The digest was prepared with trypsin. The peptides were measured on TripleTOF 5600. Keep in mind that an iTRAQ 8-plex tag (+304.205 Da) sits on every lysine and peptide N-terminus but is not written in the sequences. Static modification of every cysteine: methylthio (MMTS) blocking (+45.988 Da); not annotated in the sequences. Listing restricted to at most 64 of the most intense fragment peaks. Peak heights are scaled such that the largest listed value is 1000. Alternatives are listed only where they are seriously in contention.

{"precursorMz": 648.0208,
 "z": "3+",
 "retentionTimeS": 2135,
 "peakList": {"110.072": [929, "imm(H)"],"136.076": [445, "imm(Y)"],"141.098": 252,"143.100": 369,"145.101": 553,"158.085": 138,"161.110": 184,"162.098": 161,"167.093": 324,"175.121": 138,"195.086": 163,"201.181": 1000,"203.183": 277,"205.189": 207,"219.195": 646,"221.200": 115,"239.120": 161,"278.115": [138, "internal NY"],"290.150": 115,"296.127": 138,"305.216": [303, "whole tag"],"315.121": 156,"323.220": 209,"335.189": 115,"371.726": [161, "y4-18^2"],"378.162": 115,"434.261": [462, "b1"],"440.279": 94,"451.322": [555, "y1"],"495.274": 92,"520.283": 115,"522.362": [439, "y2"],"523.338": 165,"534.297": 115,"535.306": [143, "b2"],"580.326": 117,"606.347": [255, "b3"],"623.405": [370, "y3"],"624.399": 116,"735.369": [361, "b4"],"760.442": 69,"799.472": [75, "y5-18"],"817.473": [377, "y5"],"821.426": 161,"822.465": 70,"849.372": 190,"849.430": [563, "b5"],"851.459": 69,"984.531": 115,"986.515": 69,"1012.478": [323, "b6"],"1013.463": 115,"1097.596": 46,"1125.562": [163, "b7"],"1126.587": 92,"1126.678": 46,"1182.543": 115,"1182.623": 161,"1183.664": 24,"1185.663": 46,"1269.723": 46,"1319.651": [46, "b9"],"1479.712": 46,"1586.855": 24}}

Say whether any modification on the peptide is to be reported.
Nope.

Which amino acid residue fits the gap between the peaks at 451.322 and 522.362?
The gap comes to 71.040. The residue that fits is alanine (A), residue mass 71.037.

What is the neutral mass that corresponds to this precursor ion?
The neutral mass is 1941.041 Da, from (m/z − 1.00728) × 3.

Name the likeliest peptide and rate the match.
ETAENYLGHTAK
How sure: 99%